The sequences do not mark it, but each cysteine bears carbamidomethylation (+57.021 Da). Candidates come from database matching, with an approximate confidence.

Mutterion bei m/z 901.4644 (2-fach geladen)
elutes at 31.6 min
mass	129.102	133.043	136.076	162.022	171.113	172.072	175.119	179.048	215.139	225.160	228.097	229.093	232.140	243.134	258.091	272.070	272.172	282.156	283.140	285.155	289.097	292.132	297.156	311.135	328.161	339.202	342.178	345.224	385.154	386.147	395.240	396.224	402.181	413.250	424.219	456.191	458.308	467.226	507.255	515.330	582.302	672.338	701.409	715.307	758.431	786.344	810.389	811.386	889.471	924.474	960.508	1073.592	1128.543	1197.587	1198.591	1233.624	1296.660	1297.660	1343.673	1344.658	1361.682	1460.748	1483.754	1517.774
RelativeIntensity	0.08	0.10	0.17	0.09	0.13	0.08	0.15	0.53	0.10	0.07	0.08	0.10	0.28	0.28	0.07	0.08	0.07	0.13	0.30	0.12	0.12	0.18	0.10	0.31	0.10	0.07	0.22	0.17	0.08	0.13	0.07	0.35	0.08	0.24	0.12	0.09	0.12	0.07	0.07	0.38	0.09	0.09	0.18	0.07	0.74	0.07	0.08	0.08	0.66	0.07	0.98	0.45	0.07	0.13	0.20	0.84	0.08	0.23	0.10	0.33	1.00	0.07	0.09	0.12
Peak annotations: 175.119 = y1 | 232.140 = y2 | 345.224 = y3 | 458.308 = y4 | 515.330 = y5 | 701.409 = y6 | 758.431 = y7 | 889.471 = y8 | 960.508 = y9 | 1073.592 = y10 | 1233.624 = y11 | 1361.682 = y12 | 1460.748 = y13 | 1517.774 = y14 | 171.113 = b2 | 285.155 = b3 | 342.178 = b4 | 1344.658 = y12-NH3 | 424.219 = b5-NH3 | 172.072 = GN internal | 229.093 = GNG internal | 289.097 = QC internal | 328.161 = GNGV internal | 402.181 = QCL internal | 133.043 = imm(C(cam))
Peptide call: LGNGVQCLAMGWGLLGR, probability 0.99
Mass error: +0.8 ppm
Bonds covered: 15 of 16
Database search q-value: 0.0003
Protein: Neutrophil elastase (ELANE, P08246)
Position in protein: 145-161
Observed mass: 1800.914 Da
Residues the ladder does not order: L1-G2

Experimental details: Taxon: Homo sapiens. Sample details: material: sputum. The digest was prepared with trypsin. The instrument was Q Exactive HF.